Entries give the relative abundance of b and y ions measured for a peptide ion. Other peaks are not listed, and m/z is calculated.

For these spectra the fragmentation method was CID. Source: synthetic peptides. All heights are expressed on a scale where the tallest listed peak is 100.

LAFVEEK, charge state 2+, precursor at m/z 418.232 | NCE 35
{651.335, 100} [y5+]
{185.128, 31} [b2+]
{722.372, 14} [y6+]
{504.266, 14} [y4+]
{326.171, 9} [y5++]
{332.197, 5} [b3+]
{276.155, 5} [y2+]
{405.198, 5} [y3+]
{560.308, 3} [b5+]
{431.265, 2} [b4+]
{689.350, 1} [b6+]
{147.113, 1} [y1+]
{361.690, 1} [y6++]

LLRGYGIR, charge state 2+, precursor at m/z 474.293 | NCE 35
{773.467, 100} [b7+]
{565.309, 79} [y5+]
{175.119, 49} [y1+]
{660.383, 34} [b6+]
{383.277, 26} [b3+]
{417.751, 19} [y7++]
{361.209, 14} [y6++]
{603.361, 13} [b5+]
{508.288, 9} [y4+]
{227.175, 9} [b2+]
{440.298, 4} [b4+]
{288.203, 4} [y2+]
{387.237, 3} [b7++]
{721.410, 2} [y6+]
{834.494, 1} [y7+]
{330.695, 1} [b6++]
{283.158, 1} [y5++]
{302.184, 1} [b5++]

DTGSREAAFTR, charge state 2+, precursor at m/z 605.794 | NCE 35
{548.281, 100} [y10++]
{565.309, 5} [y5+]
{694.352, 3} [y6+]
{935.422, 2} [b9+]
{1036.469, 2} [b10+]
{497.757, 2} [y9++]
{788.353, 2} [b8+]
{494.272, 2} [y4+]
{646.279, 1} [b6+]
{517.237, 1} [b5+]
{423.235, 1} [y3+]
{259.122, 1} [b5++]
{518.738, 1} [b10++]
{717.316, 1} [b7+]
{175.119, 1} [y1+]
{276.167, 1} [y2+]
{425.730, 1} [y7++]
{469.246, 1} [y8++]
{217.082, 1} [b2+]
{361.135, 1} [b4+]
{937.485, 1} [y8+]
{850.453, 1} [y7+]
{274.103, 1} [b3+]
{394.680, 1} [b8++]
{359.162, 1} [b7++]
{468.215, 1} [b9++]
{994.506, 1} [y9+]

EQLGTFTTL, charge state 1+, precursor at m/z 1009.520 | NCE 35
{752.419, 100} [y7+]
{878.425, 76} [b8+]
{676.330, 53} [b6+]
{777.378, 44} [b7+]
{639.335, 20} [y6+]
{529.262, 13} [b5+]
{582.313, 7} [y5+]
{481.266, 5} [y4+]
{428.214, 2} [b4+]
{371.193, 2} [b3+]
{880.477, 2} [y8+]
{334.197, 2} [y3+]

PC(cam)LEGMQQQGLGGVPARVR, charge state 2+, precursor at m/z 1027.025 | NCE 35
{777.420, 100} [y15++]
{981.595, 62} [y10+]
{1878.931, 17} [b18+]
{898.483, 16} [y17++]
{1455.672, 12} [b14+]
{978.499, 10} [y18++]
{944.396, 8} [b8+]
{924.574, 8} [y9+]
{816.338, 7} [b7+]
{939.969, 7} [b18++]
{598.378, 7} [y5+]
{557.239, 6} [b5+]
{841.941, 5} [y16++]
{500.217, 5} [b4+]
{1109.654, 5} [y11+]
{1072.455, 5} [b9+]
{811.490, 4} [y8+]
{1242.561, 4} [b11+]
{1779.863, 4} [b17+]
{1356.604, 4} [b13+]
{754.468, 4} [y7+]
{688.279, 4} [b6+]
{683.389, 4} [y13++]
{1237.712, 3} [y12+]
{1365.771, 3} [y13+]
{371.175, 3} [b3+]
{1129.476, 3} [b10+]
{890.435, 2} [b17++]
{697.447, 2} [y6+]
{555.331, 2} [y11++]
{619.360, 2} [y12++]
{501.326, 2} [y4+]
{1496.811, 2} [y14+]
{1623.762, 1} [b16+]
{1299.582, 1} [b12+]
{1553.833, 1} [y15+]
{491.301, 1} [y10++]
{1795.960, 1} [y17+]
{1552.725, 1} [b15+]
{430.288, 1} [y3+]
{1955.990, 1} [y18+]

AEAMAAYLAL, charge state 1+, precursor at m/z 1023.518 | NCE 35
{892.423, 100} [b9+]
{821.386, 70} [b8+]
{708.302, 17} [b7+]
{621.361, 7} [y6+]
{545.239, 5} [b6+]
{550.324, 3} [y5+]
{474.202, 2} [b5+]
{823.438, 1} [y8+]
{752.401, 1} [y7+]
{479.286, 1} [y4+]
{403.165, 1} [b4+]
{316.223, 1} [y3+]

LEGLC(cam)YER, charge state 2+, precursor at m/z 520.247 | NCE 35
{797.361, 100} [y6+]
{627.255, 32} [y4+]
{243.134, 27} [b2+]
{467.225, 9} [y3+]
{300.155, 9} [b3+]
{413.239, 6} [b4+]
{926.404, 6} [y7+]
{740.340, 5} [y5+]
{463.705, 4} [y7++]
{304.162, 3} [y2+]
{399.184, 3} [y6++]
{865.376, 2} [b7+]
{573.270, 2} [b5+]
{175.119, 2} [y1+]
{736.333, 1} [b6+]
{314.131, 1} [y4++]
{370.673, 1} [y5++]

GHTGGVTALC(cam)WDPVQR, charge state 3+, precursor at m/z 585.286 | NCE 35
{614.326, 100} [y5+]
{628.280, 99} [b12++]
{570.766, 98} [b11++]
{800.405, 97} [y6+]
{499.299, 83} [y4+]
{477.727, 78} [b10++]
{790.370, 56} [b15++]
{960.436, 43} [y7+]
{480.721, 41} [y7++]
{397.711, 38} [b9++]
{681.331, 37} [b8+]
{400.706, 37} [y6++]
{794.416, 36} [b9+]
{537.263, 28} [y8++]
{954.446, 26} [b10+]
{726.340, 16} [b14++]
{250.153, 15} [y4++]
{303.178, 13} [y2+]
{341.169, 11} [b8++]
{1255.552, 8} [b12+]
{402.246, 6} [y3+]
{610.294, 6} [b7+]
{509.247, 6} [b6+]
{307.666, 5} [y5++]
{572.782, 5} [y9++]
{175.119, 4} [y1+]
{623.306, 4} [y10++]
{1073.520, 3} [y8+]
{1140.526, 2} [b11+]
{780.385, 2} [y14++]
{676.806, 2} [b13++]
{296.135, 1} [b3+]
{729.862, 1} [y13++]
{848.915, 1} [y15++]
{353.157, 1} [b4+]
{672.840, 1} [y11++]
{410.178, 1} [b5+]
{305.651, 1} [b7++]
{195.088, 1} [b2+]
{701.351, 1} [y12++]
{255.127, 1} [b6++]
{1245.604, 1} [y10+]
{1144.557, 1} [y9+]
{177.082, 1} [b4++]

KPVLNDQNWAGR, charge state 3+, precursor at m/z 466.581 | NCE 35
{455.243, 100} [b8++]
{303.178, 51} [y3+]
{548.283, 31} [b9++]
{489.257, 29} [y4+]
{603.300, 27} [y5+]
{398.222, 18} [b7++]
{232.140, 12} [y2+]
{438.307, 11} [b4+]
{667.377, 9} [b6+]
{366.183, 7} [y6++]
{583.801, 6} [b10++]
{552.350, 6} [b5+]
{325.223, 6} [b3+]
{586.794, 6} [y10++]
{423.696, 5} [y7++]
{302.154, 5} [y5++]
{795.436, 5} [b7+]
{245.132, 5} [y4++]
{909.479, 4} [b8+]
{537.260, 4} [y9++]
{334.192, 4} [b6++]
{226.155, 4} [b2+]
{480.718, 2} [y8++]
{175.119, 2} [y1+]
{635.320, 1} [y11++]
{276.679, 1} [b5++]
{731.358, 1} [y6+]
{612.312, 1} [b11++]
{846.385, 1} [y7+]
{960.428, 1} [y8+]
{1095.558, 1} [b9+]
{152.092, 1} [y3++]

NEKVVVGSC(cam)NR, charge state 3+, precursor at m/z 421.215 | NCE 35
{593.246, 100} [y5+]
{335.200, 86} [b6++]
{297.127, 83} [y5++]
{570.325, 79} [b5+]
{346.661, 60} [y6++]
{509.777, 51} [y9++]
{449.193, 46} [y3+]
{669.393, 42} [b6+]
{407.227, 38} [b8++]
{536.225, 34} [y4+]
{574.298, 34} [y10++]
{363.711, 28} [b7++]
{268.616, 25} [y4++]
{244.093, 16} [b2+]
{285.666, 15} [b5++]
{544.264, 12} [b10++]
{289.162, 11} [y2+]
{692.314, 9} [y6+]
{396.195, 7} [y7++]
{487.242, 7} [b9++]
{726.414, 6} [b7+]
{471.256, 6} [b4+]
{225.100, 5} [y3++]
{175.119, 5} [y1+]
{145.085, 3} [y2++]
{236.132, 2} [b4++]
{372.188, 2} [b3+]
{813.446, 1} [b8+]